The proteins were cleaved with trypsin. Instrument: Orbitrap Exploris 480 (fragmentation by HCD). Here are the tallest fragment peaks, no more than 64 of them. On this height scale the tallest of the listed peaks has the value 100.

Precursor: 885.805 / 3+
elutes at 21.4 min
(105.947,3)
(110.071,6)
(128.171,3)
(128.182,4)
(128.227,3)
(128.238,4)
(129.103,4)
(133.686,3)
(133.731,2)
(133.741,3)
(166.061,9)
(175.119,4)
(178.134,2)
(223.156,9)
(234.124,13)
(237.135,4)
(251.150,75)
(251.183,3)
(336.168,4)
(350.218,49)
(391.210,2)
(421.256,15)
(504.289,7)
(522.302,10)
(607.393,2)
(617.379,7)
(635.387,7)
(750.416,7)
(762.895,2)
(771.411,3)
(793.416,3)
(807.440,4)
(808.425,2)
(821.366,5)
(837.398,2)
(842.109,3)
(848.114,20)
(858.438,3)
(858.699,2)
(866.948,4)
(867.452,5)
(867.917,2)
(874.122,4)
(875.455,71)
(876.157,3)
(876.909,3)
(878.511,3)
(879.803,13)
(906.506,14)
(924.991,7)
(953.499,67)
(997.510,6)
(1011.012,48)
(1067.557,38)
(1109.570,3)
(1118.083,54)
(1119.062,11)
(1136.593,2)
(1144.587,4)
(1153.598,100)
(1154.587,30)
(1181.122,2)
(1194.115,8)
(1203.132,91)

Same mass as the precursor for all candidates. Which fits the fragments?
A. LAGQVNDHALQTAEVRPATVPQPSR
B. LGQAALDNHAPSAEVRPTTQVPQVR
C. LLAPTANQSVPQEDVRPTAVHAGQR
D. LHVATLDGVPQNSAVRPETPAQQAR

D, namely LHVATLDGVPQNSAVRPETPAQQAR.

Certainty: 99%
Interpreted peaks:
- 1153.598: y10
- 1203.132: y23++
- 251.150: b2
- 875.455: y16++
- 953.499: y18++
- 1118.083: y21++
- 350.218: b3
- 1011.012: y19++
- 1067.557: y20++
- 848.114: y24+++
- 421.256: b4
- 906.506: b9
- 879.803: parent-H2O+++
- 522.302: b5
- 223.156: a2
- 1194.115: y23-H2O++
- 750.416: b7
- 504.289: b5-H2O
- 635.387: b6
- 617.379: b6-H2O
- 924.991: y17++
- 110.071: imm. H
- 997.510: y9
- 867.452: y16-NH3++ isotope
- 1144.587: y22-H2O++
- 807.440: b8
- 175.119: y1
- 237.135: internal-HV
- 866.948: y16-NH3++
- 771.411: y7
- 1109.570: y21-NH3++
- 878.511: a9
- 607.393: a6
- 762.895: y14++
- 1136.593: y10-NH3